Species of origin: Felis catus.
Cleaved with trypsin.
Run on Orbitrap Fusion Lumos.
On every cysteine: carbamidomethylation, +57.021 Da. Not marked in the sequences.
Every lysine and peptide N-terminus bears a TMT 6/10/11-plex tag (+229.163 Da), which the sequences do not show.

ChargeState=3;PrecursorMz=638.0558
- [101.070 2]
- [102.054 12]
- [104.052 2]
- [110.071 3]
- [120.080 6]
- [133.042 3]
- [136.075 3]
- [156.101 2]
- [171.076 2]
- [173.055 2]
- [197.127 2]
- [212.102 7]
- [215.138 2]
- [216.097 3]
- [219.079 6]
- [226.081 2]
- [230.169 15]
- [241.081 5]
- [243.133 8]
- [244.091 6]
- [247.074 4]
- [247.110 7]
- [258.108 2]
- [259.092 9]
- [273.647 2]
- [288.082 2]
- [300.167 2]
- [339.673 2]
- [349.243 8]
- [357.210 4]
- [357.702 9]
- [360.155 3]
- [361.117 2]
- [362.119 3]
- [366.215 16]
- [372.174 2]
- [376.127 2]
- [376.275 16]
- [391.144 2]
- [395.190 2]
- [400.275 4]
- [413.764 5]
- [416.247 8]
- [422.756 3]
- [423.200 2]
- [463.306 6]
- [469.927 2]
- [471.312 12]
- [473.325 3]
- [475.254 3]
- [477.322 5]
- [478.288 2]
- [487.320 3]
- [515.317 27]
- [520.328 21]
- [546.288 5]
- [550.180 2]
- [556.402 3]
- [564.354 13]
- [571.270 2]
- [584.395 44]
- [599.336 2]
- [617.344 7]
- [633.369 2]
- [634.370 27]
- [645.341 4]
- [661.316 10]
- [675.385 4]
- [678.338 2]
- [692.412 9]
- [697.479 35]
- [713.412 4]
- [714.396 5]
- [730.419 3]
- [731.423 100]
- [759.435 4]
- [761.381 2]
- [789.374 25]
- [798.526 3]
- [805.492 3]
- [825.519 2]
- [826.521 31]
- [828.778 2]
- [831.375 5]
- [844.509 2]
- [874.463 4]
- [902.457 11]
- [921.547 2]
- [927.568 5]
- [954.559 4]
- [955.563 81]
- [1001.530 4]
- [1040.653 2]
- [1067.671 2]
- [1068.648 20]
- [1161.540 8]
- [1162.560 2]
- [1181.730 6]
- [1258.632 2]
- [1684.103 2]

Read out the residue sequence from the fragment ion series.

The precursor at m/z 638.0558, charge 3+, has a neutral mass of 1911.146 Da.

From a start of water plus a proton (19.018), the y ions read from the C-terminal end:
y1 376.275: +357.257 = K(+229.16)
y2 463.306: +87.031 = S
y3 520.328: +57.022 = G
y4 634.370: +114.042 = N
y5 731.423: +97.053 = P
y6 844.509: +113.086 = L/I
From the final y ion to the whole peptide (MH+): 1067.64 = an unread stretch

Series: b; read from: N-terminus; start: a proton (1.007):
b2 400.275: +399.268 = a gap that could be A + V, or G + L/I, after taking off the terminal +229.16
b3 471.312: +71.037 = A
b4 584.395: +113.083 = L/I
b5 697.479: +113.084 = L/I
b6 826.521: +129.042 = E
b7 955.563: +129.042 = E
b8 1068.648: +113.085 = L/I
b9 1181.730: +113.082 = L/I

Combined: <399.268>ALLEELLPNGSK. These steps give only the mass of each gap. Any L could be I.

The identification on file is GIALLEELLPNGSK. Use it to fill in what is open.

Gap 399.268 -> (tmt)-GI (399.268)
Peptide mass: 1911.145 Da (calculated).

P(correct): 99%
Peak assignments:
376.275: y(1)+
463.306: y(2)+
520.328: y(3)+
634.370: y(4)+
731.423: y(5)+
366.215: y(5)++
844.509: y(6)+
422.756: y(6)++
400.275: b(2)+
471.312: b(3)+
584.395: b(4)+
697.479: b(5)+
826.521: b(6)+
955.563: b(7)+
1068.648: b(8)+
1181.730: b(9)+
617.344: y(4)-NH3+
713.412: y(5)-H2O+
714.396: y(5)-NH3+
357.210: y(5)-H2O++
357.702: y(5)-NH3++
599.336: y(9)-H2O++
556.402: a(4)+
798.526: a(6)+
927.568: a(7)+
1040.653: a(8)+
212.102: internal PN
215.138: internal LE-CO
241.081: internal EE-H2O
243.133: internal LE
259.092: internal EE
372.174: internal LEE
102.054: immonium E
230.169: intact tag